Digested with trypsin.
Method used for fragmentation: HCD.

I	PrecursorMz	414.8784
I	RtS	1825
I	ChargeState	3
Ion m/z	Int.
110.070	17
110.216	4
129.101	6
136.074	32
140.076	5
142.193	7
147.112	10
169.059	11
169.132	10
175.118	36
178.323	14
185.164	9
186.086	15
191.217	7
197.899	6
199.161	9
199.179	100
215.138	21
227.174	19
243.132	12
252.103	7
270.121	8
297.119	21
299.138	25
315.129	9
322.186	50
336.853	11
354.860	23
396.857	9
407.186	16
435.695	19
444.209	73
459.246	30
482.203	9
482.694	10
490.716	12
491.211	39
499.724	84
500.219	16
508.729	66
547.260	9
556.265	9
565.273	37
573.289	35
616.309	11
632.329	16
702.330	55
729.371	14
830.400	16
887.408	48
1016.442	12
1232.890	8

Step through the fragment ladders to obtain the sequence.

The precursor sits at m/z 414.8784 with charge 3+, so the neutral mass is 1241.613 Da.

y ions read from the C-terminal end; the starting point is water plus a proton (19.018):
y1 175.118: +156.100 = R
y2 322.186: +147.068 = F
y3 459.246: +137.060 = H
y4 573.289: +114.043 = N
y5 702.330: +129.041 = E
y7 887.408: +185.078 = a gap consistent with A + N, or G + Q
y8 1016.442: +129.034 = E
Interval from the last y ion to the full peptide (MH+): 226.18 = a gap consistent with L/I + L/I

Putting the steps together: <gap 226.18>E<gap 185.078>ENHFR. This is not a full sequence.

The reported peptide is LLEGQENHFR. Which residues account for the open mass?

LL weighs 226.168, for the gap of 226.18.
GQ weighs 185.080, for the gap of 185.078.
Calculated mass 1241.615 Da; observed 1241.613 Da.

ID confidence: 0.99
Identified fragments:
y_1 +R	175.118
y_2 +F	322.186
y_3 +H	459.246
y_4 +N	573.289
y_5 +E	702.330
y_7 +GQ	887.408
y_7^2+	444.209
y_8 +E	1016.442
y_8^2+	508.729
y_9^2+ +L	565.273
b_2 +LL	227.174
y_4-NH3	556.265
y_6-NH3^2+	407.186
y_7-NH3^2+	435.695
y_8-H2O^2+	499.724
y_8-NH3^2+	500.219
a_2	199.179
internal-GQ	186.086
internal-LE-CO	215.138
internal-LE	243.132
internal-EGQ-H2O	297.119
internal-EGQ	315.129
immonium H	110.070